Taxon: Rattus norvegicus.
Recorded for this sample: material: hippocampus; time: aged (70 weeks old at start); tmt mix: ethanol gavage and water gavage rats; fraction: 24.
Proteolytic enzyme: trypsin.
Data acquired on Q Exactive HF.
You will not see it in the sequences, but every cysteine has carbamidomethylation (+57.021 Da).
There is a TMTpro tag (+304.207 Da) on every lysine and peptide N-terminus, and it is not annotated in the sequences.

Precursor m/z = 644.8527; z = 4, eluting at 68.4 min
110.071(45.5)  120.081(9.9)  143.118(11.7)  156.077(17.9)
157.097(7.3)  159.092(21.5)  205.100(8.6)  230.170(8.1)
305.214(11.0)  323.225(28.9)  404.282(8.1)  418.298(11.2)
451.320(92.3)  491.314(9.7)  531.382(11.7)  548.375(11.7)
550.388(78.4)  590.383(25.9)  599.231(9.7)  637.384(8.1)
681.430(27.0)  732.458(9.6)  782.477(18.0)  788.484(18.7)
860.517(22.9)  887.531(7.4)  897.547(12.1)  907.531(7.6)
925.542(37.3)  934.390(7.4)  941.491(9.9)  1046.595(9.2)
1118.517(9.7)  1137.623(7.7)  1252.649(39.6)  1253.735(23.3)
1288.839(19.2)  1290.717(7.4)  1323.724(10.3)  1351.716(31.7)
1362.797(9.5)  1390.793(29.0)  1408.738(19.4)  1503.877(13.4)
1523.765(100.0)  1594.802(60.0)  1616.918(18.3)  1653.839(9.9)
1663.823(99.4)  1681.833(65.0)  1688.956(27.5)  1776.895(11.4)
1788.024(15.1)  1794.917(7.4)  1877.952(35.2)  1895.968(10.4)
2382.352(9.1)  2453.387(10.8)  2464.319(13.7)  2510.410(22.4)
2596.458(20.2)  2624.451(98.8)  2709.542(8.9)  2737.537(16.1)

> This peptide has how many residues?
19 residues in total.

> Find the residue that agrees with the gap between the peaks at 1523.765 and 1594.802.
Here the gap is 71.037, a match for alanine (A) with its residue mass of 71.037.

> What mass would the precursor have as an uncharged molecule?
Take the m/z, subtract 1.00728, multiply what remains by 4, and you get 2575.382 Da.

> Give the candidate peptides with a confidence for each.
VSVPTHPDDVGDASLTMVK
How sure: firm

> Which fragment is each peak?
H immonium (110.07); int(VG) (157.10); tag ion (305.21); b1 (404.28); y1 (451.32); b2 (491.31); y2 (550.39); b3 (590.38); int(PDDVGD) (599.23); y3 (681.43); y4 (782.48); b5 (788.48); a6 (897.55); b6-H2O (907.53); b6 (925.54); b8 (1137.62); b9 (1252.65); a10 (1323.72); b10 (1351.72); b11 (1408.74); b12 (1523.77); b13 (1594.80); a14 (1653.84); b14-H2O (1663.82); b14 (1681.83); b15-H2O (1776.90); b15 (1794.92); b16-H2O (1877.95); b16 (1895.97)

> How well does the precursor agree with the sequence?
The error is +0.2 ppm, given a calculated m/z of 644.8526.

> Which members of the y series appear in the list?
y1, y2, y3 and y4.

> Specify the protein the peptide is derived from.
Versican core protein (Fragments) (Vcan, Q9ERB4), residues 101 to 119.